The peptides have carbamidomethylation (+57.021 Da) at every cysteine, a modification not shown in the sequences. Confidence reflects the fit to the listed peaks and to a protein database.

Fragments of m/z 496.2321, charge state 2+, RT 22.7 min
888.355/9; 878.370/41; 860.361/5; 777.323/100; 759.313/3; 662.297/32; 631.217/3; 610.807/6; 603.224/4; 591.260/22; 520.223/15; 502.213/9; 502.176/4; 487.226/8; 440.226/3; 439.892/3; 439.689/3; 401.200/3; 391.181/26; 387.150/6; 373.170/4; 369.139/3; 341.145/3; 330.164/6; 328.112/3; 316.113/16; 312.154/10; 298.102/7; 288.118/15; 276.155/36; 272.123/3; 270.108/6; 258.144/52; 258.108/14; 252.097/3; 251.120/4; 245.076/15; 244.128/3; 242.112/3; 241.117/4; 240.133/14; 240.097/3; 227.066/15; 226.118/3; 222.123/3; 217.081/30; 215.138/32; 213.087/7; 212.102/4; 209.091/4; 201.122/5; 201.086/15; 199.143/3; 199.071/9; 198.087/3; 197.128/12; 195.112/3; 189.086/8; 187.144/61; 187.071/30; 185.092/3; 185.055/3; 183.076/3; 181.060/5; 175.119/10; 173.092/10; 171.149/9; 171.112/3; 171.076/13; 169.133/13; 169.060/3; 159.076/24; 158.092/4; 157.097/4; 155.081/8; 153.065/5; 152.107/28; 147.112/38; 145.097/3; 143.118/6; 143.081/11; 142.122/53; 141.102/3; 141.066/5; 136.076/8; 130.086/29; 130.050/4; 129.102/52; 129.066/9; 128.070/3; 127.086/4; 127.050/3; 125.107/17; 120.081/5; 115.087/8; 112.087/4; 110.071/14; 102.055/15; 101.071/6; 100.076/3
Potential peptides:
1. LTDAAEDEK (secure, 99%)
Elemental formula: C40H66N10O19; Calculated mass: 990.4506 Da; Matched intensity: 70%; Bonds covered: 8 of 8; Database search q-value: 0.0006
Peak labels: {"777.323": "y7", "187.144": "a2", "258.144": "y2-H2O", "129.102": "y1-H2O", "878.370": "y8", "147.112": "y1", "276.155": "y2", "662.297": "y6", "215.138": "b2", "217.081": "internal TD", "187.071": "internal DA", "130.086": "y1-NH3", "391.181": "y3", "159.076": "internal DA-CO", "591.260": "y5", "316.113": "internal AED", "520.223": "y4", "102.055": "E immonium", "227.066": "internal ED-H2O", "201.086": "internal AE", "288.118": "internal TDA", "245.076": "internal ED", "258.108": "internal DAA", "197.128": "b2-H2O", "143.081": "internal AA", "312.154": "b3-H2O", "173.092": "internal AE-CO", "199.071": "internal TD-H2O", "502.213": "y4-H2O", "189.086": "internal TD-CO", "487.226": "prec-H2O^2", "115.087": "internal AA-CO", "298.102": "internal AED-H2O", "387.150": "internal DAAE", "330.164": "b3", "270.108": "internal TDA-H2O", "860.361": "y8-H2O", "373.170": "y3-H2O", "272.123": "internal AAE", "759.313": "y7-H2O", "439.689": "y8^2", "401.200": "b4", "183.076": "internal AE-H2O"}

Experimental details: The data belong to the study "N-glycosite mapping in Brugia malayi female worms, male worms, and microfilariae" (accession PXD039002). Organism(s): Brugia malayi. The sample: material: microfilariae; time: microfilariae; treatment: PNGase F deglycosylation in 18O water; extract: total tryptic peptides (no enrichment). Digestion was done with trypsin. Measured on Q Exactive (HCD).